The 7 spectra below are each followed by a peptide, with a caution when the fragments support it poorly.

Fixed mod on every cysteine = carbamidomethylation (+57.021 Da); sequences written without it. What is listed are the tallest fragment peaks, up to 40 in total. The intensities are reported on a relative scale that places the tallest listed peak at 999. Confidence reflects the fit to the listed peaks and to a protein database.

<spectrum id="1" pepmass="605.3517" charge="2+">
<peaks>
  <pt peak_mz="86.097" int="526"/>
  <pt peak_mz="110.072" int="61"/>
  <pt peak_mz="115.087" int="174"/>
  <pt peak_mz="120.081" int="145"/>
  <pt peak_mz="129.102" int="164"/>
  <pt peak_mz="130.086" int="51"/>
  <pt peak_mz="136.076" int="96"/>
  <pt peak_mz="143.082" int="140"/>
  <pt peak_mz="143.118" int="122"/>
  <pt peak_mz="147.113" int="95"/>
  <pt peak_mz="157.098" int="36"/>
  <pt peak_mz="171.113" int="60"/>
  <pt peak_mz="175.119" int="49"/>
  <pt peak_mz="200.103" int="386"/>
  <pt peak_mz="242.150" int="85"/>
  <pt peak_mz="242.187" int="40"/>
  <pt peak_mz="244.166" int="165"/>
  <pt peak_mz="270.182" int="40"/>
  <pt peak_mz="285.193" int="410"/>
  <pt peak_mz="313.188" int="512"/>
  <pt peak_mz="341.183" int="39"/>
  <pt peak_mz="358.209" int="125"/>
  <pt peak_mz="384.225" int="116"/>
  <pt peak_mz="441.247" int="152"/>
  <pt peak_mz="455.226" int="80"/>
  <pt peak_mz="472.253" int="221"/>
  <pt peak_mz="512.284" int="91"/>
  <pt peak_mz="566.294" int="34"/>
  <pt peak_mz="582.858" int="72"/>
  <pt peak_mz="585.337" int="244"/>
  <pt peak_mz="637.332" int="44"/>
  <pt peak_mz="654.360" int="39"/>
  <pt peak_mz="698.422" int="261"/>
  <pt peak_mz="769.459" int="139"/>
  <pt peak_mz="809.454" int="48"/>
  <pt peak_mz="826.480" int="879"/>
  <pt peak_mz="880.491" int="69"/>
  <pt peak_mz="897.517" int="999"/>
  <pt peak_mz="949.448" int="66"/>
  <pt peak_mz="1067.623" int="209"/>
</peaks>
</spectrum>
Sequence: (+42.01)-VGIAGALINNPK at M+1
Certainty: very likely, 90%
Chemical formula: C54H93N15O16
Calculated mass: 1207.6925 Da
Backbone bonds with an ion: 10 of 11
Neutral mass: 1208.689 Da (M+1 peak)
Explained peaks: [(147.113, "y1"), (244.166, "y2"), (358.209, "y3"), (472.253, "y4"), (585.337, "y5"), (698.422, "y6"), (769.459, "y7"), (826.480, "y8"), (897.517, "y9"), (1067.623, "y11"), (129.102, "y1-H2O"), (130.086, "y1-NH3"), (341.183, "y3-NH3"), (455.226, "y4-NH3"), (809.454, "y8-NH3"), (880.491, "y9-NH3"), (171.113, "a2"), (200.103, "internal-AGA"), (242.150, "internal-GIA"), (313.188, "internal-IAGA"), (86.097, "immonium L/I")]

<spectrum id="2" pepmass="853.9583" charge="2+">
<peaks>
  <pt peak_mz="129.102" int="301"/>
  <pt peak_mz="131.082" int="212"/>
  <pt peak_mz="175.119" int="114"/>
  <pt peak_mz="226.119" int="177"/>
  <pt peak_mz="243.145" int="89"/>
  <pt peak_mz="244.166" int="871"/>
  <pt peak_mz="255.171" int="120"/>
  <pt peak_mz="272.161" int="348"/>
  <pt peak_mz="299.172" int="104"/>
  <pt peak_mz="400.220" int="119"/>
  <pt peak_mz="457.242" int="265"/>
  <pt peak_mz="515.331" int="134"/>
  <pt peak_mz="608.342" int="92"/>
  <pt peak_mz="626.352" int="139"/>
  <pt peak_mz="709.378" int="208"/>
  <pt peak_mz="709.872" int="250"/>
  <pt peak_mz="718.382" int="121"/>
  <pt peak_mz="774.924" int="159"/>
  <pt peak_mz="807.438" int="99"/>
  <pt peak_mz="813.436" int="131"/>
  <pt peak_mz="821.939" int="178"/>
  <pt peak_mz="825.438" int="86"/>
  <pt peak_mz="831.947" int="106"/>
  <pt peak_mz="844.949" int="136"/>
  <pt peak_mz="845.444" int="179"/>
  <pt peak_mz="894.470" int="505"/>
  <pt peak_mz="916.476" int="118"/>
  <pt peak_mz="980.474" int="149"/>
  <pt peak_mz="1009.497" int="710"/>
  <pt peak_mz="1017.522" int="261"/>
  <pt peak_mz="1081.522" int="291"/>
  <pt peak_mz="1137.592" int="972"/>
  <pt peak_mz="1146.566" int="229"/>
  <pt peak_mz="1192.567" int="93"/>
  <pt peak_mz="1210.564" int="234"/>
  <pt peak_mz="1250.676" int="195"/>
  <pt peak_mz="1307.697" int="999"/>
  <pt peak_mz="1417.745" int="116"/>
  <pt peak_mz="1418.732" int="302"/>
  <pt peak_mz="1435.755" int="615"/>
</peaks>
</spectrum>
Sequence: not identified
Neutral mass: 1705.902 Da

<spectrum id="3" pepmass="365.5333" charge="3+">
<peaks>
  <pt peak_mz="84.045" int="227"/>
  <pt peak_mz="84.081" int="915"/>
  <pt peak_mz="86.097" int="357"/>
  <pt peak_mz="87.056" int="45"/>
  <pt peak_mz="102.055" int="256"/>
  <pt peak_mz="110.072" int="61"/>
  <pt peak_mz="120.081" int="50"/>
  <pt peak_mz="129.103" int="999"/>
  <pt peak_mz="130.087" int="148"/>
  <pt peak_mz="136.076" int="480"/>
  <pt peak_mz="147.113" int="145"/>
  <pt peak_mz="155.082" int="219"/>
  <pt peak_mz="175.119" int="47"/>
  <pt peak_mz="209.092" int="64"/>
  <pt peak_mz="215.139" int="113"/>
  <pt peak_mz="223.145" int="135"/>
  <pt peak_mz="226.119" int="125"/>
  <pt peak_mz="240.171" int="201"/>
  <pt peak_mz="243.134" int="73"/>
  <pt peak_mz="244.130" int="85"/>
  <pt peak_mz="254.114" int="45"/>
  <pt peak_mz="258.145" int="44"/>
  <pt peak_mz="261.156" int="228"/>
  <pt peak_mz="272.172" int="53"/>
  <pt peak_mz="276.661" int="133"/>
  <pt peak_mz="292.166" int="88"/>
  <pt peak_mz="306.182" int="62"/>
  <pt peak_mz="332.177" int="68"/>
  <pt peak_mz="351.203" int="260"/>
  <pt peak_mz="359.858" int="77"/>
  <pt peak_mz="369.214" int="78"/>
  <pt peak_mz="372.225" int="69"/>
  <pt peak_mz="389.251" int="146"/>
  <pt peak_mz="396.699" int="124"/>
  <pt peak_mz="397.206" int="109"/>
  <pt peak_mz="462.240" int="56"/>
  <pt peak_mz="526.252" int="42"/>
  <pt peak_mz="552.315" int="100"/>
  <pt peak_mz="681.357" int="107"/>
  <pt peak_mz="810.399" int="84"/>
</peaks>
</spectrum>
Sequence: no confident match
Neutral mass: 1093.578 Da

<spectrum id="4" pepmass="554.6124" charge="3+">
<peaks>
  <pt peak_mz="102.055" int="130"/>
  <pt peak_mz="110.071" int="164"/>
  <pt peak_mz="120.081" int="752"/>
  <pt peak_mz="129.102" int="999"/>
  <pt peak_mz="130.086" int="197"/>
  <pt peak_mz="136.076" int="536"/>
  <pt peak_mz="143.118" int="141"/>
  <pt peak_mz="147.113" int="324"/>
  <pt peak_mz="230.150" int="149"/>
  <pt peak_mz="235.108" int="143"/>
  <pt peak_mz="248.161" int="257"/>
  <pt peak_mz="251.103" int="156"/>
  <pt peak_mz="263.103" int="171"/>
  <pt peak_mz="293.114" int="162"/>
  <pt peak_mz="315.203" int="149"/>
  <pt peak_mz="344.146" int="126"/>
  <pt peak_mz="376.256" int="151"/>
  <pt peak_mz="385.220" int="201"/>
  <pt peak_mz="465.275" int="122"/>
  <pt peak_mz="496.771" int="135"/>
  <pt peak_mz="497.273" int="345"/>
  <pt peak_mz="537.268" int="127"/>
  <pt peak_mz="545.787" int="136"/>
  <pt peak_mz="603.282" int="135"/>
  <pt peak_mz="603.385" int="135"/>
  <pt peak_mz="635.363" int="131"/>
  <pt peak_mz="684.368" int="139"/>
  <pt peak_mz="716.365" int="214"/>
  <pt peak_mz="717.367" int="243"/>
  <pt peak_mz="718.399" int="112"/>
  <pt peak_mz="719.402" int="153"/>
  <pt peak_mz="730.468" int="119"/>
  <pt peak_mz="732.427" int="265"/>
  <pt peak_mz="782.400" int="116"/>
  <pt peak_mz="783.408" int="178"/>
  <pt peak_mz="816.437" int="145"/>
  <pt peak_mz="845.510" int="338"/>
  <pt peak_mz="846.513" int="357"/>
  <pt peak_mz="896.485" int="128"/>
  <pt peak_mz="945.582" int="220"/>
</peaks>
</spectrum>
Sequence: unassigned
Neutral mass: 1660.815 Da

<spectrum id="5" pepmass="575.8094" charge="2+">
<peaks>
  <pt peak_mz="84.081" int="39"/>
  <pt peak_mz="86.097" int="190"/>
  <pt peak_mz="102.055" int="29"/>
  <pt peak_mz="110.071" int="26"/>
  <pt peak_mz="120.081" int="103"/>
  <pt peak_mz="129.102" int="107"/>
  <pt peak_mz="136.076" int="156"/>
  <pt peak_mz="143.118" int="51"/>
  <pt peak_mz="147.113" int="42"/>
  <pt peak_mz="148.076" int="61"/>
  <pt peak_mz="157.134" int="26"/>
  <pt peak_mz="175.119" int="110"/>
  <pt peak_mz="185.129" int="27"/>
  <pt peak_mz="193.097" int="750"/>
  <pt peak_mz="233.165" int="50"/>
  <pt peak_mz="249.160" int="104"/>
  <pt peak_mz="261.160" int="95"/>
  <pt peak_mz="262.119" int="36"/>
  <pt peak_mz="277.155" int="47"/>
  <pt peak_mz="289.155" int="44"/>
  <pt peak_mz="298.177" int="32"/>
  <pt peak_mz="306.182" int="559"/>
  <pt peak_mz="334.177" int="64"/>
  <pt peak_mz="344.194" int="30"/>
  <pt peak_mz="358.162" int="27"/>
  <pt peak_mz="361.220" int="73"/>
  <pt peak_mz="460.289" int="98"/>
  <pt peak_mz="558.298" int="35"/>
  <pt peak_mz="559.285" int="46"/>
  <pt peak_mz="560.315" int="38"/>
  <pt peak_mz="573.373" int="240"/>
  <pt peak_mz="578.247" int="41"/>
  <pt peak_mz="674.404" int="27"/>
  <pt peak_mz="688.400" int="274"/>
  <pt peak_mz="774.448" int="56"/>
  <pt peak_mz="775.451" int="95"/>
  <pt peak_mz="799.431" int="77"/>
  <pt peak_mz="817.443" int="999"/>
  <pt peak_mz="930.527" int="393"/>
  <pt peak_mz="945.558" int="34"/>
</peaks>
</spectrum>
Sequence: unassigned
Neutral mass: 1149.604 Da

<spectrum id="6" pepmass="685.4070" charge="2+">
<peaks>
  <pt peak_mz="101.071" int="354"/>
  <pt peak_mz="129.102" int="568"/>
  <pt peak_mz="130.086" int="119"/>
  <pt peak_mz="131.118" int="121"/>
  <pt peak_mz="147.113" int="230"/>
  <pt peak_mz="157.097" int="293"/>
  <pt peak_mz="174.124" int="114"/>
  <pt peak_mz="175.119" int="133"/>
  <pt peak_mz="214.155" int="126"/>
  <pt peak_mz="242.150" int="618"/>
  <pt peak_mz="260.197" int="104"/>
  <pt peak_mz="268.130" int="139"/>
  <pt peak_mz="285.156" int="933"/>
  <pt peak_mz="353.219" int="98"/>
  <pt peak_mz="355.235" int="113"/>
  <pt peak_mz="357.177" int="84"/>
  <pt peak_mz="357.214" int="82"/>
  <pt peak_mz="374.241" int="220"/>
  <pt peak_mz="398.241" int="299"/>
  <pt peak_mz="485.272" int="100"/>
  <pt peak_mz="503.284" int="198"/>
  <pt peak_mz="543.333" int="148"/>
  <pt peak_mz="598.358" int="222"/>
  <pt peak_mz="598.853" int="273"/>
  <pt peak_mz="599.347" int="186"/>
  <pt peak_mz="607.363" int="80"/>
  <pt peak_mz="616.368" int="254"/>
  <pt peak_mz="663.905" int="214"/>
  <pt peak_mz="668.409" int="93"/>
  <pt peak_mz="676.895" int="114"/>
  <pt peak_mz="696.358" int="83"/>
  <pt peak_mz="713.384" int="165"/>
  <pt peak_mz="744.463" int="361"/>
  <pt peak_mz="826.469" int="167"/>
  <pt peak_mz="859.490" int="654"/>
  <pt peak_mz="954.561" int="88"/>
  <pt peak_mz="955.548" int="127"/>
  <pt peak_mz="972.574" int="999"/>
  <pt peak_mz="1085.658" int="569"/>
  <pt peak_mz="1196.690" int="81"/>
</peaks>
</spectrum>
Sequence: (+42.01)-LQILDKLENLK at M+1
Certainty: likely, 65%
Competing matches: (+42.01)-LQ(+0.98)ILDKLENLK (long shot, 35%)
Neutral mass: 1368.799 Da (M+1 peak)
Explained peaks for the first candidate: [(147.113, "y1"), (260.197, "y2"), (374.241, "y3"), (503.284, "y4"), (616.368, "y5"), (744.463, "y6"), (859.490, "y7"), (972.574, "y8"), (1085.658, "y9"), (543.333, "y9++"), (607.363, "y10++"), (129.102, "y1-H2O"), (130.086, "y1-NH3"), (357.214, "y3-NH3"), (485.272, "y4-H2O"), (598.358, "y5-H2O"), (599.347, "y5-NH3"), (954.561, "y8-H2O"), (955.548, "y8-NH3"), (1196.690, "y10-NH3"), (598.853, "y10-NH3++"), (214.155, "internal-QI-CO"), (242.150, "internal-QI"), (355.235, "internal-QIL"), (357.177, "internal-LEN"), (101.071, "immonium Q")]

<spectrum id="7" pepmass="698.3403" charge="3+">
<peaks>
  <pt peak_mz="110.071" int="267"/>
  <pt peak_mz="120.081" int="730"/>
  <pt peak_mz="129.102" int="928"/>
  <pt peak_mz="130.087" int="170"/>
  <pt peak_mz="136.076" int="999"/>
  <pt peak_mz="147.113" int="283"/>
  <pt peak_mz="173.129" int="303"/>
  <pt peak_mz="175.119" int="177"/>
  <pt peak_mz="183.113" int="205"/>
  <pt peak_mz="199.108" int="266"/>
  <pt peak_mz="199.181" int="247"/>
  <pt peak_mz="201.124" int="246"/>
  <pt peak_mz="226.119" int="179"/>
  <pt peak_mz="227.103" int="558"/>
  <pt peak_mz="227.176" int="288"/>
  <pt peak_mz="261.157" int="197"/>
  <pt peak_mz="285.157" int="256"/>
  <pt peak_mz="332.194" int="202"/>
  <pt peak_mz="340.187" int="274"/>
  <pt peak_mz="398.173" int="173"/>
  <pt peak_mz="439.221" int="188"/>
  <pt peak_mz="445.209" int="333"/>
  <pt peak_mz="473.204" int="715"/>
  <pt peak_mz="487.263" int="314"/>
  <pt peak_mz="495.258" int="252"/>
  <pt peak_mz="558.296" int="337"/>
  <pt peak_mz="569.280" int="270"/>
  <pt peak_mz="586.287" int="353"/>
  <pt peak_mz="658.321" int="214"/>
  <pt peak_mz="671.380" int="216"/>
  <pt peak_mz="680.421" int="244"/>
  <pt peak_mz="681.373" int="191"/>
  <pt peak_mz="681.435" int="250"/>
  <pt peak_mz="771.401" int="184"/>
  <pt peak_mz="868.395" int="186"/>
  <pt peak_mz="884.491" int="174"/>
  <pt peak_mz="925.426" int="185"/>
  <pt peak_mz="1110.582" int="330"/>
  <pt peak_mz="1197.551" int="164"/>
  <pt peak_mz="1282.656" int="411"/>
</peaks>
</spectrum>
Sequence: unknown
Neutral mass: 2091.999 Da

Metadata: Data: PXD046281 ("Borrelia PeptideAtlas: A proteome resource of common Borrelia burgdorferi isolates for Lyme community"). Origin (species): Borreliella burgdorferi. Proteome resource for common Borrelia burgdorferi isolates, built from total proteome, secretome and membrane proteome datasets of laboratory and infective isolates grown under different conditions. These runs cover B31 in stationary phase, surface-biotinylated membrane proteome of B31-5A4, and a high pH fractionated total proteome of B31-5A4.